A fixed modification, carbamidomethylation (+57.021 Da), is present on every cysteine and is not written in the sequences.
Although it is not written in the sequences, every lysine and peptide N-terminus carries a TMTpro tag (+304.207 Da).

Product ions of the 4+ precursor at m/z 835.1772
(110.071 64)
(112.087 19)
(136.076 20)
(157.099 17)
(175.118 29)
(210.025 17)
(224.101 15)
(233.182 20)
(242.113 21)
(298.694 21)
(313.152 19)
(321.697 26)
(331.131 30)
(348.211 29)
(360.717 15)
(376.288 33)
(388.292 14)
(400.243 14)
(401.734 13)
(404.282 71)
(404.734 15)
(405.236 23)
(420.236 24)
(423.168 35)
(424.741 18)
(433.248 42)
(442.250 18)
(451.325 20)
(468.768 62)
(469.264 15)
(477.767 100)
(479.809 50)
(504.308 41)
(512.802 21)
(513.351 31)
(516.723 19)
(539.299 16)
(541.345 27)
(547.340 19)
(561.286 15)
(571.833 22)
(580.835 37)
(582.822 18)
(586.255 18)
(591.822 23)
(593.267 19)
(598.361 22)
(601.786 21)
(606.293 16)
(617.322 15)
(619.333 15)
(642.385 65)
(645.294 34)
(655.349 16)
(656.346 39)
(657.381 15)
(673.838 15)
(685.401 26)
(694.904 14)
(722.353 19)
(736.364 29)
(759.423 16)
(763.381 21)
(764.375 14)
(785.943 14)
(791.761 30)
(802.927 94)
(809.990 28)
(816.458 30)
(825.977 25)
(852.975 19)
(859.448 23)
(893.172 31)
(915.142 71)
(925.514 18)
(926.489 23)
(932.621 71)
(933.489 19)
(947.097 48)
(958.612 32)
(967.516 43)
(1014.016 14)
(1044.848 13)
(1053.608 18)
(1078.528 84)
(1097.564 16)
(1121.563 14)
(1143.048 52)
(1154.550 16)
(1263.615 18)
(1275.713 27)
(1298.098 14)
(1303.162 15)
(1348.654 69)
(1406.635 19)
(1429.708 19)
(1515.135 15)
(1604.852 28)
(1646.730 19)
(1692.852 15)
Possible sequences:
  VHTPSGAVEECYVSELDSDKHTIR (0.99)
Molecular formula: C131[13C]14H231N35[15N]4O48S
Calculated monoisotopic mass: 3336.6906 Da
Mass error: -3.2 ppm
Intensity explained: 50%
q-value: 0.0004
Protein's organism: Homo sapiens
Fragment annotation: 175.118 = y1 | 958.612 = y5 | 479.809 = y5++ | 580.835 = y7++ | 1275.713 = y8 | 694.904 = y9++ | 759.423 = y10++ | 1604.852 = y11 | 802.927 = y11++ | 1014.016 = y14++ | 1078.528 = y15++ | 1143.048 = y16++ | 1348.654 = y21++ | 404.282 = b1 | 541.345 = b2 | 642.385 = b3 | 321.697 = b3++ | 442.250 = b6++ | 477.767 = b7++ | 1053.608 = b8 | 591.822 = b9++ | 656.346 = b10++ | 736.364 = b11++ | 571.833 = y7-H2O++ | 404.734 = b5-H2O++ | 433.248 = b6-H2O++ | 468.768 = b7-H2O++ | 582.822 = b9-H2O++ | 376.288 = a1 | 513.351 = a2 | 224.101 = int. PSG-H2O | 242.113 = int. PSG | 313.152 = int. PSGA | 423.168 = int. CYV | 110.071 = H immonium | 112.087 = R-NH3 immonium | 136.076 = Y immonium

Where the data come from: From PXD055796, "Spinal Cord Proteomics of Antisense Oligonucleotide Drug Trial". Origin (species): Homo sapiens. Conditions of this sample: run type: fraction series; material: spinal cord tissue; extract: high-pH reversed-phase peptide fraction; fraction: 58. Enzyme used for proteolysis: trypsin. Instrument: Orbitrap Astral (fragmentation by HCD).